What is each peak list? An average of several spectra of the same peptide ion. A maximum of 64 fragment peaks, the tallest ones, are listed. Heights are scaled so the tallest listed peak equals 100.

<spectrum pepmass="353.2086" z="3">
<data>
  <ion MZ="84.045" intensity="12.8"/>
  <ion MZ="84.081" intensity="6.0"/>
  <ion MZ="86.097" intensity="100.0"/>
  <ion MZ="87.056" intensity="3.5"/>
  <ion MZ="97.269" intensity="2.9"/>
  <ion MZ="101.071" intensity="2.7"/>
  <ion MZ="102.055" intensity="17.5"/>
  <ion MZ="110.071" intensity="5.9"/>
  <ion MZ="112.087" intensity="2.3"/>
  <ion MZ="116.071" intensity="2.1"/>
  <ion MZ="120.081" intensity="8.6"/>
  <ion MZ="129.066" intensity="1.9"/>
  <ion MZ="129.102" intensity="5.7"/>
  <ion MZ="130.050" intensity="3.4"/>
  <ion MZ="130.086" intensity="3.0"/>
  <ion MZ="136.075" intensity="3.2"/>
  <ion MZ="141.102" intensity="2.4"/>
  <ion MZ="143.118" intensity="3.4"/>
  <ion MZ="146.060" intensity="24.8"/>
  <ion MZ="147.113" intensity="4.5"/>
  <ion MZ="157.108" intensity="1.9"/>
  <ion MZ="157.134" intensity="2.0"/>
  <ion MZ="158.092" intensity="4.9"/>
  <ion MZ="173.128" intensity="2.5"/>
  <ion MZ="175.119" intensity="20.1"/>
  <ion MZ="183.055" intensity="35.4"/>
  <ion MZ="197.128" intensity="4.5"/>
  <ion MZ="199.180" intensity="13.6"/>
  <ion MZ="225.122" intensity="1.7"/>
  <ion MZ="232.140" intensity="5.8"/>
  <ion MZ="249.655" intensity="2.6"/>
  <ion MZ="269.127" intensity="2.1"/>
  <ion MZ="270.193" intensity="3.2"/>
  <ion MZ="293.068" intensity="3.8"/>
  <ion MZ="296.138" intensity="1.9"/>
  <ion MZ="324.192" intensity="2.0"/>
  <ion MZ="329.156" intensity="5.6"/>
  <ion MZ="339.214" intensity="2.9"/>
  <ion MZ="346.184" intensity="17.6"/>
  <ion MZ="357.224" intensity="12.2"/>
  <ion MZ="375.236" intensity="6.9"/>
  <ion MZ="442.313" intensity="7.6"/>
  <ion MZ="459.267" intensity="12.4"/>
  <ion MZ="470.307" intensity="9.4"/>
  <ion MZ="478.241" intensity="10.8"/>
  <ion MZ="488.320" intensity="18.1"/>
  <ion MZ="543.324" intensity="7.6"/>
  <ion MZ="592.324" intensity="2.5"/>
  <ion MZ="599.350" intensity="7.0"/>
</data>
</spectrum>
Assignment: RLSLELNGR [firm]
Modified residues: none | Backbone bonds with an ion: 7 of 8 | Residues whose order the peaks leave open: R1-L2
Fragment ions: 86.097: immonium L/I; 175.119: y1; 346.184: y3; 102.055: immonium E; 84.045: immonium E-H2O; 459.267: y4; 357.224: b3; 470.307: b4; 442.313: a4; 599.350: b5; 232.140: y2; 329.156: y3-NH3; 158.092: y1-NH3; 87.056: immonium N; 270.193: b2; 339.214: b3-H2O; 112.087: immonium R-NH3; 157.108: y1-H2O

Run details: Species of origin: Escherichia coli. Frag. method: HCD.